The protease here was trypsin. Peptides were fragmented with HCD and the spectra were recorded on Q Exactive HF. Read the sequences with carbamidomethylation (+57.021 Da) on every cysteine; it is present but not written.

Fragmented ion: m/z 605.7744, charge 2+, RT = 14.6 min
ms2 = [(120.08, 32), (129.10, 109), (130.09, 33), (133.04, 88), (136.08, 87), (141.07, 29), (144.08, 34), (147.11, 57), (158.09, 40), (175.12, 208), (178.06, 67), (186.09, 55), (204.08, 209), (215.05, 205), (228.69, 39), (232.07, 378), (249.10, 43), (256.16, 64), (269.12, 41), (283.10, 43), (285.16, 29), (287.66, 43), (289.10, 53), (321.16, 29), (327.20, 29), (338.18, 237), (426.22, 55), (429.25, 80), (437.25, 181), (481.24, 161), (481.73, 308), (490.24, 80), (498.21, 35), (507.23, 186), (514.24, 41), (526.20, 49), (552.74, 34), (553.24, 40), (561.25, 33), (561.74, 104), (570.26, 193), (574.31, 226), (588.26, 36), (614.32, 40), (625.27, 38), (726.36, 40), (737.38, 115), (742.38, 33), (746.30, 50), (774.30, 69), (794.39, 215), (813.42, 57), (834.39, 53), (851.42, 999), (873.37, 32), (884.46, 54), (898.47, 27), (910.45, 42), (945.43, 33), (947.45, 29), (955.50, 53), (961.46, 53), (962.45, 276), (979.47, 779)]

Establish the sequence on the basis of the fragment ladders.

Since the precursor at m/z 605.7744 has charge 2+, its neutral mass is 1209.534 Da.

y ions: C-terminus first, starting mass water plus a proton (19.018):
y1 175.12: +156.10 = R
y2 338.18: +163.06 = Y
y3 437.25: +99.07 = V
y4 574.31: +137.06 = H
y5 737.38: +163.07 = Y
y6 794.39: +57.01 = G
y7 851.42: +57.03 = G
y8 979.47: +128.05 = Q
MH+ exceeds the last y ion by 231.07, corresponding to a gap that fits A + C(+57.02) (order open)

b ions, from the N-terminus, starting at a proton (1.007):
b2 232.07: +231.06 = a gap that fits A + C(+57.02) (order open)
b ion 774.30: +542.23 = residues left unassigned
b ion 873.37: +99.07 = V
Last b -> MH+ - H2O (whole peptide): 319.16 = a gap that fits R + Y (order open)

Together the steps give <gap 231.06>QGGYHVYR, with each open stretch written as its mass.

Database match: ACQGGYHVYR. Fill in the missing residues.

Gap 231.06 -> AC(cam) (231.068)
Peptide mass: 1209.535 Da (calculated).

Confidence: 99%
Interpreted peaks: 133.04: imm C(cam); 136.08: imm Y; 158.09: y1-NH3; 175.12: y1; 186.09: internal-QG; 204.08: a2; 232.07: b2; 289.10: internal-CQ; 321.16: y2-NH3; 338.18: y2; 426.22: y7(2+); 437.25: y3; 481.73: y8-NH3(2+); 490.24: y8(2+); 561.74: y9-NH3(2+); 570.26: y9(2+); 574.31: y4; 737.38: y5; 746.30: a7; 774.30: b7; 794.39: y6; 834.39: y7-NH3; 851.42: y7; 873.37: b8; 962.45: y8-NH3; 979.47: y8